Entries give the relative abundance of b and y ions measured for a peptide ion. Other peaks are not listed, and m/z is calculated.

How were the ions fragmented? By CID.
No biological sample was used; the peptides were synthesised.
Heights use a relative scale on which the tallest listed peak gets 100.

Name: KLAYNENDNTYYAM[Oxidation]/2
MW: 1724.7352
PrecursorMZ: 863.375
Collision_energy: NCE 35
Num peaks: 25
313.223 8 b3
400.154 60 y3
476.287 12 b4
563.217 38 y4
582.270 6 b10++
590.330 6 b5
663.802 4 b11++
664.265 27 y5
719.372 19 b6
745.333 19 b12++
778.308 27 y6
780.852 71 b13++
833.415 25 b7
893.335 6 y7
948.442 27 b8
1007.378 10 y8
1062.485 17 b9
1136.420 4 y9
1163.533 33 b10
1250.463 10 y10
1326.596 100 b11
1413.526 10 y11
1484.563 2 y12
1489.659 75 b12
1560.697 48 b13

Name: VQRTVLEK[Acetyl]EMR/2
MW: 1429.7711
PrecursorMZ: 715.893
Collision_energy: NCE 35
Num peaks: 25
228.134 4 b2
306.159 60 y2
349.221 1 b6++
384.235 10 b3
413.743 6 b7++
424.221 2 y6++
435.202 5 y3
473.755 3 y7++
485.283 6 b4
498.795 7 b8++
524.279 3 y8++
563.317 3 b9++
584.352 15 b5
602.329 15 y9++
605.308 54 y4
666.359 6 y10++
697.436 80 b6
734.350 18 y5
826.478 56 b7
847.434 28 y6
946.503 25 y7
996.584 18 b8
1047.550 53 y8
1125.626 100 b9
1256.667 25 b10

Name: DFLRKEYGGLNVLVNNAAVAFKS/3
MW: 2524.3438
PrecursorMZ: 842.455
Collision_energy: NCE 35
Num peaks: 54
263.103 4 b2
276.163 7 y5++
347.200 3 y7++
376.187 2 b3
381.213 11 y3
395.216 1 b6++
452.250 33 y4
476.748 2 b7++
505.259 2 b8++
510.777 1 y10++
532.288 16 b4
533.769 5 b9++
551.319 17 y5
567.319 2 y11++
590.311 13 b10++
616.854 2 y12++
622.356 16 y6
647.333 22 b11++
660.383 9 b5
673.875 5 y13++
693.393 11 y7
696.867 67 b12++
730.417 1 y14++
753.409 71 b13++
787.438 4 y16++
789.425 26 b6
802.943 53 b14++
807.436 24 y8
859.965 18 b15++
868.970 3 y17++
916.986 20 b16++
921.479 82 y9
933.491 2 y18++
952.489 32 b7
988.023 49 b18++
997.539 2 y19++
1009.510 5 b8
1020.547 97 y10
1037.558 75 b19++
1066.532 7 b9
1073.076 69 b20++
1075.589 4 y20++
1132.131 4 y21++
1133.631 81 y11
1146.610 100 b21++
1179.616 12 b10
1205.666 1 y22++
1210.658 3 b22++
1232.700 15 y12
1293.659 5 b11
1346.743 9 y13
1392.727 8 b12
1505.811 3 b13
1604.880 3 b14

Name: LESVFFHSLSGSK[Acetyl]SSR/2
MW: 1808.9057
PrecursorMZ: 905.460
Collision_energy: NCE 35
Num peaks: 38
330.166 2 b3
349.183 4 y3
429.234 4 b4
432.233 5 y8++
519.289 5 y4
530.777 5 b9++
544.278 9 y10++
574.293 2 b10++
576.303 7 b5
606.321 8 y5
617.812 4 y11++
646.320 1 b12++
663.342 27 y6
691.347 15 y12++
723.371 1 b6
731.372 3 b13++
740.881 13 y13++
750.374 54 y7
774.888 11 b14++
784.397 61 y14++
818.404 1 b15++
848.918 6 y15++
860.430 34 b7
863.458 38 y8
947.462 13 b8
950.490 100 y9
1060.546 16 b9
1087.549 99 y10
1147.578 11 b10
1204.600 3 b11
1234.617 52 y11
1291.632 3 b12
1381.686 29 y12
1461.737 5 b13
1480.754 1 y13
1548.769 2 b14
1567.786 3 y14
1635.801 2 b15

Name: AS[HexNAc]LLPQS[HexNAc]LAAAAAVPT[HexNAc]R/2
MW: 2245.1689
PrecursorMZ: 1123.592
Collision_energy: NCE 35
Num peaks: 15
576.299 100 y3
588.324 2 b4
675.367 13 y4
685.377 3 b5
746.404 7 y5
817.441 7 y6
829.933 5 y13++
886.475 2 y14++
888.479 5 y7
959.516 7 y8
1030.553 6 y9
1143.637 2 y10
1433.748 1 y11
1658.859 13 y13
1670.885 2 b14

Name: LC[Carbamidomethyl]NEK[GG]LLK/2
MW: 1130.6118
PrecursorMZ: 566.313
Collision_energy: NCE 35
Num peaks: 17
260.197 17 y2
274.122 25 b2
372.734 2 y5++
373.281 16 y3
388.165 4 b3
429.756 3 y6++
436.718 1 b6++
493.260 3 b7++
509.771 100 y7++
517.208 16 b4
615.419 19 y4
744.461 17 y5
759.345 13 b5
858.504 91 y6
872.429 27 b6
985.514 47 b7
1018.535 6 y7

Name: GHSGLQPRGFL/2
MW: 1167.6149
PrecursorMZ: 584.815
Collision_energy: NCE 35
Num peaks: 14
195.088 30 b2
282.120 12 b3
339.141 3 b4
417.222 5 b8++
452.225 19 b5
487.775 2 y9++
492.293 2 y4
519.267 34 b10++
556.304 8 y10++
589.346 25 y5
717.404 31 y6
830.488 9 y7
887.510 72 y8
974.542 100 y9

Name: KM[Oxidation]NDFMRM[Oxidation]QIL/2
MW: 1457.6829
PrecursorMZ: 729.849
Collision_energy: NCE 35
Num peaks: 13
338.694 5 y5++
470.212 30 b7++
505.208 25 b4
543.730 10 b8++
607.759 35 b9++
664.301 100 b10++
665.801 100 y10++
676.381 30 y5
807.422 5 y6
954.490 35 y7
1069.517 5 y8
1183.560 10 y9
1330.595 10 y10

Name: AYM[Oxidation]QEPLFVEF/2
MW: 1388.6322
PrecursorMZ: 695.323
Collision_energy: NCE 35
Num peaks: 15
295.129 16 y2
382.143 2 b3
394.197 19 y3
510.202 4 b4
541.266 18 y4
639.244 97 b5
654.350 1 y5
736.297 1 b6
751.403 100 y6
849.381 29 b7
880.445 6 y7
996.450 55 b8
1008.504 2 y8
1095.518 49 b9
1224.561 10 b10

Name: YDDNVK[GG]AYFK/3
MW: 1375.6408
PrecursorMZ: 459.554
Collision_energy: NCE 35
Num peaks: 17
147.113 7 y1
264.644 1 y4++
279.098 12 b2
294.181 18 y2
385.713 76 y5++
394.124 16 b3
425.190 10 b6++
435.248 15 y6++
492.269 6 y7++
508.167 12 b4
528.282 96 y4
542.241 2 b8++
549.783 29 y8++
607.236 100 b5
615.775 1 b9++
770.420 11 y5
920.411 2 b7

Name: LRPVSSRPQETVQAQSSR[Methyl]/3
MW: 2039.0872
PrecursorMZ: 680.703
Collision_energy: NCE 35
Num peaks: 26
270.192 7 b2
320.692 1 b6++
398.743 2 b7++
466.314 1 b4
491.257 2 y4
510.259 1 y9++
511.299 1 b9++
553.346 1 b5
562.294 4 y5
574.289 1 y10++
575.820 5 b10++
626.344 2 b11++
640.378 2 b6
690.353 4 y6
739.907 5 b13++
744.382 1 y13++
775.426 2 b14++
787.898 5 y14++
789.421 4 y7
837.432 2 y15++
839.455 6 b15++
885.958 100 y16++
890.469 4 y8
926.487 4 b17++
1019.512 1 y9
1244.623 3 y11

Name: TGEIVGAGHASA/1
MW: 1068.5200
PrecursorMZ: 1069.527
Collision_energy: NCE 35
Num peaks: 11
385.183 7 y4
442.204 12 y5
513.242 6 y6
570.263 42 y7
628.330 3 b7
669.331 26 y8
685.352 3 b8
782.416 2 y9
822.410 52 b9
893.448 100 b10
980.480 65 b11

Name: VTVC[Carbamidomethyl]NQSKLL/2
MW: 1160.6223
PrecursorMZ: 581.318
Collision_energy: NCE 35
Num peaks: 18
201.123 6 b2
245.186 26 y2
300.192 3 b3
373.281 9 y3
431.726 2 y7++
459.229 58 b8++
460.313 19 y4
481.260 23 y8++
515.771 100 b9++
531.784 7 y9++
574.265 2 b5
702.414 18 y6
789.356 15 b7
862.445 20 y7
917.451 79 b8
961.514 18 y8
1030.535 18 b9
1062.561 2 y9